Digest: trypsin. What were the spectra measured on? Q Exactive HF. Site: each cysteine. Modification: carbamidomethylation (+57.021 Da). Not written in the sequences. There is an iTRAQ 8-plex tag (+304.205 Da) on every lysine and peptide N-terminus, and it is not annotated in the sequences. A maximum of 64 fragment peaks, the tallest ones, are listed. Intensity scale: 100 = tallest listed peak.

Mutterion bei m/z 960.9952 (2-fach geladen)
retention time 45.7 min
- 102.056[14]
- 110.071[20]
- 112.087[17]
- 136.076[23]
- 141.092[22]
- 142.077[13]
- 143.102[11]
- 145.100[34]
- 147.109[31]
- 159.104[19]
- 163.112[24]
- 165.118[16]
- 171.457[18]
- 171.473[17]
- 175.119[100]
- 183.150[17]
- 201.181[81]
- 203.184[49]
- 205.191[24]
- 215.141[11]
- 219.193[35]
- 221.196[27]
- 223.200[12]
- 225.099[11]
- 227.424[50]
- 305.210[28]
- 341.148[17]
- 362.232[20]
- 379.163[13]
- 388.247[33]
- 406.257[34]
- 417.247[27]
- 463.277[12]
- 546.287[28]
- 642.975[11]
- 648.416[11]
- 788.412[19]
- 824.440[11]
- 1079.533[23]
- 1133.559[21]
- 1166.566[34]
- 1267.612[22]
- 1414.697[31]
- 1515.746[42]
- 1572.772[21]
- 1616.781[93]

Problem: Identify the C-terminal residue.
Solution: The residue is arginine (R).

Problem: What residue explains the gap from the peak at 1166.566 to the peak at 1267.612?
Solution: The interval measures 101.046 and matches threonine (T), residue mass 101.048.

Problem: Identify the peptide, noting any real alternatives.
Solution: TTFTSYQLEELER
Certainty: very strong, 99%

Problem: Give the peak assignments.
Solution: [(102.056, "imm(E)"), (112.087, "imm(R-NH3)"), (136.076, "imm(Y)"), (175.119, "y1"), (305.210, "tag ion"), (406.257, "b1"), (417.247, "y3"), (546.287, "y4"), (788.412, "y6"), (824.440, "b5-H2O"), (1079.533, "y8"), (1133.559, "b7"), (1166.566, "y9"), (1267.612, "y10"), (1414.697, "y11"), (1515.746, "y12")]